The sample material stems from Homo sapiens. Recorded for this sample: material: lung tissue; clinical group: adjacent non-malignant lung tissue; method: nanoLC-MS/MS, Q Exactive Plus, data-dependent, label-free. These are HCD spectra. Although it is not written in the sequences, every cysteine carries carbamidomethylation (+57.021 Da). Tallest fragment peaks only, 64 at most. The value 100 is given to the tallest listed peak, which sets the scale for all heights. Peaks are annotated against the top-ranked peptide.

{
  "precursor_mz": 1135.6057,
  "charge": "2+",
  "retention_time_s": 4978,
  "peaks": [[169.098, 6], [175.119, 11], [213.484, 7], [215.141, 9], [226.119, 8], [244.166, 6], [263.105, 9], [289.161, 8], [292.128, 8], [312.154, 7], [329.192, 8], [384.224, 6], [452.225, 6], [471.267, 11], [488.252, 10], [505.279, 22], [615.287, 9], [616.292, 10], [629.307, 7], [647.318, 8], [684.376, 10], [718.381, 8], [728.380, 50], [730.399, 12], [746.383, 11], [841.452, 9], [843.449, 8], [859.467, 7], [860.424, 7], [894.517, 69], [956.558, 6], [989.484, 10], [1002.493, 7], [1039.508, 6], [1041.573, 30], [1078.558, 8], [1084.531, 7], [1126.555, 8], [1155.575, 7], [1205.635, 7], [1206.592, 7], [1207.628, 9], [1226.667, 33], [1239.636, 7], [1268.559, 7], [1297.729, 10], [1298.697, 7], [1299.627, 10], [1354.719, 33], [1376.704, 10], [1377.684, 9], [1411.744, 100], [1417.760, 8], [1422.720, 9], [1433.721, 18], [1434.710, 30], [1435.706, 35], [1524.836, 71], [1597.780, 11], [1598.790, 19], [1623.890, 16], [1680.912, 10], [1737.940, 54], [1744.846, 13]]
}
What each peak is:
m/z 292.128: b3
m/z 329.192: y3
m/z 471.267: y5
m/z 629.307: b8-H2O
m/z 647.318: b8
m/z 684.376: y8
m/z 728.380: b9-H2O
m/z 746.383: b9
m/z 841.452: b10-H2O
m/z 859.467: b10
m/z 894.517: y10
m/z 1041.573: y11
m/z 1226.667: y13
m/z 1354.719: y15
m/z 1376.704: b16
m/z 1411.744: y16
m/z 1524.836: y17
m/z 1623.890: y18
m/z 1680.912: y19
m/z 1737.940: y20
Proposed peptide: YGAAGLGGVLGGAGQFPLGGVAARPG (0.99)
Formula: C102H160N30O29
Theoretical neutral mass: 2269.1967 Da
Intensity explained: 56%
Backbone bonds with an ion: 13 of 25
Protein match: Elastin (ELN, P15502)
Residues: 739-764
Measured neutral mass: 2269.197 Da
Residues the ladder does not order: Y1-A3, A4-L6, G12-A13, G14-Q15, P17-L18, G19-V21, R24-G26